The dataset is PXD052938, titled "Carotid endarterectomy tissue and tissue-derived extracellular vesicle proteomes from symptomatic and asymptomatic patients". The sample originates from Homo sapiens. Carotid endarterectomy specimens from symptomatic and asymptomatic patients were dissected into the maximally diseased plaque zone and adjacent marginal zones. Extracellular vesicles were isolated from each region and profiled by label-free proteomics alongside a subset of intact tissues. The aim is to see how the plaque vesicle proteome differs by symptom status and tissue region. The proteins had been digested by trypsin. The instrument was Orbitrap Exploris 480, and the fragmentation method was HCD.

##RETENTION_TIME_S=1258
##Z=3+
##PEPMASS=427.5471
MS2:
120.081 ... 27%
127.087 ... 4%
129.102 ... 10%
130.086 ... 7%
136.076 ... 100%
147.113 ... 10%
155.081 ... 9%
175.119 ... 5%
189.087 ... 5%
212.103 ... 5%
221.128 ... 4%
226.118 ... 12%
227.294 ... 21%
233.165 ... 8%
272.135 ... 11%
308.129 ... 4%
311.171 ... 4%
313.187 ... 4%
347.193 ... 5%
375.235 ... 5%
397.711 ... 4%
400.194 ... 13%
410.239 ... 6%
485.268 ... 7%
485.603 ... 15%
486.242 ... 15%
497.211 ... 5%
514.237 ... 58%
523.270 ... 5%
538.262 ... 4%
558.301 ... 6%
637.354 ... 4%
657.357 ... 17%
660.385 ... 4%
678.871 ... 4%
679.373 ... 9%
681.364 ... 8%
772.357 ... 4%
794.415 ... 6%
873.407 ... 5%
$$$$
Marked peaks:
* 147.113 = y1
* 772.357 = y7
* 873.407 = y8
* 129.102 = y1-18
* 130.086 = y1-17
* 233.165 = a2
* 120.081 = imm F
Peptide: LFFTNGEHTSK 70%; or another sequence or form 30%
Observed mass: 1279.619 Da